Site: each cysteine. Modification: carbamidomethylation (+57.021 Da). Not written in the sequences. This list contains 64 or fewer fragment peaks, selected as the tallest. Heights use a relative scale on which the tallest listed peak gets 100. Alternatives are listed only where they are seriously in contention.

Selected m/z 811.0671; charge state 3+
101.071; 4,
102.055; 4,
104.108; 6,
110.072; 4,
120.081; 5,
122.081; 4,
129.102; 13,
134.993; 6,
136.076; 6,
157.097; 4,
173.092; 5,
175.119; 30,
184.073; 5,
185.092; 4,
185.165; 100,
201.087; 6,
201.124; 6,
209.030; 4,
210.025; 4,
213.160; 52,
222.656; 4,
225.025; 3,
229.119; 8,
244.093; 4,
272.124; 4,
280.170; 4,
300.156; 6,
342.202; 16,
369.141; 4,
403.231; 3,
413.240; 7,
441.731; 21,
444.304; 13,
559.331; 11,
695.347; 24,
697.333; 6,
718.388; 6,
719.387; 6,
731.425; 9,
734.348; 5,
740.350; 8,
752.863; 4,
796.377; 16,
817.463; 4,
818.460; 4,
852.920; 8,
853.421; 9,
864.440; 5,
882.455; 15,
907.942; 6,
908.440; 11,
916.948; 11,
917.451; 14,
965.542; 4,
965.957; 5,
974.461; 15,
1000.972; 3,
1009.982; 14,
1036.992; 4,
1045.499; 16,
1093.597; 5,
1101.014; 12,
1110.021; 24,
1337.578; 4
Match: LVEAADQLSDKYTDHADDLRR
ID confidence: 99%
PTMs: none; Calculated monoisotopic mass: 2430.1775 Da; Mass error: +0.8 ppm; Share of listed intensity explained: 83%; Bonds covered: 13 of 20
Fragment matches:
m/z 101.071: Q immonium
m/z 102.055: E immonium
m/z 110.072: H immonium
m/z 136.076: Y immonium
m/z 173.092: internal-EA-28
m/z 175.119: y_1
m/z 185.165: a_2
m/z 201.087: internal-EA
m/z 201.124: internal-LS
m/z 213.160: b_2
m/z 222.656: y_3(2+)
m/z 229.119: internal-VE
m/z 244.093: internal-DQ
m/z 272.124: internal-EAA
m/z 280.170: y_4(2+)
m/z 300.156: internal-VEA
m/z 342.202: b_3
m/z 413.240: b_4
m/z 441.731: y_7(2+)
m/z 444.304: y_3
m/z 559.331: y_4
m/z 695.347: y_11(2+)
m/z 697.333: y_18(3+)
m/z 740.350: y_19(3+)
m/z 752.863: y_12(2+)
m/z 796.377: y_13(2+)
m/z 852.920: y_14(2+)
m/z 853.421: y_14(2+) iso1
m/z 864.440: y_7-18
m/z 882.455: y_7
m/z 907.942: y_15-18(2+)
m/z 908.440: y_15-17(2+)
m/z 916.948: y_15(2+)
m/z 917.451: y_15(2+) iso1
m/z 965.957: y_16-17(2+)
m/z 974.461: y_16(2+)
m/z 1000.972: y_17-18(2+)
m/z 1009.982: y_17(2+)
m/z 1036.992: y_18-17(2+)
m/z 1045.499: y_18(2+)
m/z 1101.014: y_19-18(2+)
m/z 1110.021: y_19(2+)

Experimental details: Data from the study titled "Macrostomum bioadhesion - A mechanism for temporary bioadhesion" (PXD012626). The sample originates from Macrostomum lignano. Experimental condition: strain: DV1. The protein sample was treated with trypsin for digestion. For these measurements the instrument was Q Exactive and fragmentation was done by HCD.